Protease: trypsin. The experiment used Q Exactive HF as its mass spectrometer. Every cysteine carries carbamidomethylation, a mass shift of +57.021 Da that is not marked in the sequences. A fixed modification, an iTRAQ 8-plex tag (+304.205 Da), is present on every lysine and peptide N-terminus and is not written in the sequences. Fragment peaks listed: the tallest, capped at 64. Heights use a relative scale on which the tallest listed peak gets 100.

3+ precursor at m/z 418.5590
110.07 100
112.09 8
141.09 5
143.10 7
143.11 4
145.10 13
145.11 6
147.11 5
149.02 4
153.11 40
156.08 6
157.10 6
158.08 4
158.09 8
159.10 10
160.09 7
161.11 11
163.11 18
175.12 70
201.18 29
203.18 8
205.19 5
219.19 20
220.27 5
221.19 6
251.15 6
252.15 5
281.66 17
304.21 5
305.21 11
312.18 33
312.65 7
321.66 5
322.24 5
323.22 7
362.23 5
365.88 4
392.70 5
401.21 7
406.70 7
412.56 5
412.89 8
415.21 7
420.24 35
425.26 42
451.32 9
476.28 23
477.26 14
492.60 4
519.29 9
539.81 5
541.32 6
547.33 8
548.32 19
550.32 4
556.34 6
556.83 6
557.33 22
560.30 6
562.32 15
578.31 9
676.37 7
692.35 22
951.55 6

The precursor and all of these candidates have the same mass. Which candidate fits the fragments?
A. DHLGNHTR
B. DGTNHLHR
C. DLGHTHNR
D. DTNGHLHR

Best fit: B
Matched b and y ions by option: 2 for A, 11 for B, 2 for C and 8 for D.

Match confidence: almost certain
Labelled peaks:
110.07	imm H
175.12	y1
425.26	y3
420.24	b1
312.18	y2
692.35	b4
281.66	y4++
562.32	y4
477.26	b2
305.21	cleaved tag
578.31	b3
112.09	imm R-NH3
158.09	y1-NH3
412.89	precursor-NH3+++
406.70	b5-NH3++
415.21	b5++
676.37	y5
560.30	b3-H2O
251.15	HL internal
412.56	precursor-H2O+++
550.32	a3